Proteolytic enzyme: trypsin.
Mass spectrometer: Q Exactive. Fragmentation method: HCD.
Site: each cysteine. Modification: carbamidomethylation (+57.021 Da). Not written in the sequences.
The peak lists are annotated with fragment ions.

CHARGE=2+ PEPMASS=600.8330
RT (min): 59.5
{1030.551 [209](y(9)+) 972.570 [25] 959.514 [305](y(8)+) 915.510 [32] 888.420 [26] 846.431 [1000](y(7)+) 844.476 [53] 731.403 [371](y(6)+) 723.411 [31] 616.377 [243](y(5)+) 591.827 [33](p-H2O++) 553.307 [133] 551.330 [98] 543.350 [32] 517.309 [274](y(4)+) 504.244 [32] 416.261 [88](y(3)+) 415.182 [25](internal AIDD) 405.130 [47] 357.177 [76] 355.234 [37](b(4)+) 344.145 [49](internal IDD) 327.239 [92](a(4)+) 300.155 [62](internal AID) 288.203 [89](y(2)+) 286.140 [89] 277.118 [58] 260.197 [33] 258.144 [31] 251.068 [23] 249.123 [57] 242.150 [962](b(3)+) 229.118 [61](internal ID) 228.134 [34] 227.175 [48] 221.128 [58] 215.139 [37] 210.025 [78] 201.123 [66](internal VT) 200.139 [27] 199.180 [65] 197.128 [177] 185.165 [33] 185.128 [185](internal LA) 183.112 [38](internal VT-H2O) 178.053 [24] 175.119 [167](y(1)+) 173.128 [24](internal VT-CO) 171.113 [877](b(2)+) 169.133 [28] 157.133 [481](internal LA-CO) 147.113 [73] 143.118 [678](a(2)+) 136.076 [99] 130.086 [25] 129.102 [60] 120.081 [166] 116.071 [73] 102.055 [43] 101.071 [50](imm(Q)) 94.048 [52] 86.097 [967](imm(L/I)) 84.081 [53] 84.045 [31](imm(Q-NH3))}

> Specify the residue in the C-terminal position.
Arginine (R).

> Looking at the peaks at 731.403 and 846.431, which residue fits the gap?
Taking the difference yields 115.028, in agreement with aspartate (D), residue mass 115.027.

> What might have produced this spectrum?
GLAIDDVTQLR
Reliability: very high

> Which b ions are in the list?
b2, b3 and b4.

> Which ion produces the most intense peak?
At m/z 846.431 the ion is y(7)+, which denotes the last 7 residues (DDVTQLR), charge 1+.

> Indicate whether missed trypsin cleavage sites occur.
The peptide contains none.

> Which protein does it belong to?
G domain-containing protein (PLOB_00006054, A0ABN8QH32), residues 114 to 124; number of other genes with the same peptide: 2.